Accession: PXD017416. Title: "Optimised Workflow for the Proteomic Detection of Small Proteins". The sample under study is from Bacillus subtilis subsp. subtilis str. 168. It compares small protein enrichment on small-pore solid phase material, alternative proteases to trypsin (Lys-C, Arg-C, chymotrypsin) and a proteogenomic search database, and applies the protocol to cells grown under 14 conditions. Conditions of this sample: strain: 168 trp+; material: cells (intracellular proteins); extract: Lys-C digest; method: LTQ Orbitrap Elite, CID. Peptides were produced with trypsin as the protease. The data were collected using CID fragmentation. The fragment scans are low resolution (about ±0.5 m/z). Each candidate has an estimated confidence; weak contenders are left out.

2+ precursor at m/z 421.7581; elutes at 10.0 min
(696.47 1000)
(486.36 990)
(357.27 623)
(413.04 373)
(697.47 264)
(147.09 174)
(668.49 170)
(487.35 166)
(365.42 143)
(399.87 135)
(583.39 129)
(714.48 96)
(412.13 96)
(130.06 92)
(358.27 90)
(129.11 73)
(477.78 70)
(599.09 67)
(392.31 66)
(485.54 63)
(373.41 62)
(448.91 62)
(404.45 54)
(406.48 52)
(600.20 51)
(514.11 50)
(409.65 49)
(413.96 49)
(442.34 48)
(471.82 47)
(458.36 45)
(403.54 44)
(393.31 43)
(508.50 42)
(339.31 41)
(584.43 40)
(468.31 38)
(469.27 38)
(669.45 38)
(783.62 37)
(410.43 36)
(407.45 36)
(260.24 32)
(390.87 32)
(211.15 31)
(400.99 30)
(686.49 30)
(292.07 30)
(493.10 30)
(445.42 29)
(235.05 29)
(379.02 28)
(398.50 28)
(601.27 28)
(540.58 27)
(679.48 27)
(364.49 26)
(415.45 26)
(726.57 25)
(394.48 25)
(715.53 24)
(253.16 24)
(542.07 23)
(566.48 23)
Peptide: RVTEPLK (0.98)
Modified residues: none | Formula: C37H67N11O11 | Monoisotopic mass: 841.5022 Da | Bonds covered: 4 of 6 | Protein match: 3-phosphoshikimate 1-carboxyvinyltransferase (aroA, P20691) | Organism: Bacillus subtilis | Neutral mass: 841.502 Da | Residues whose order the peaks leave open: V2-T3, E4-P5
Identified fragments:
130.06  y1-17
147.09  y1
260.24  y2
357.27  y3 or b3
413.04  precursor-18^2
458.36  a4
486.36  y4
487.35  y4 iso1
583.39  b5
584.43  b5 iso1
668.49  y6-18 or a6
679.48  b6-17
686.49  y6
696.47  b6
697.47  b6 iso1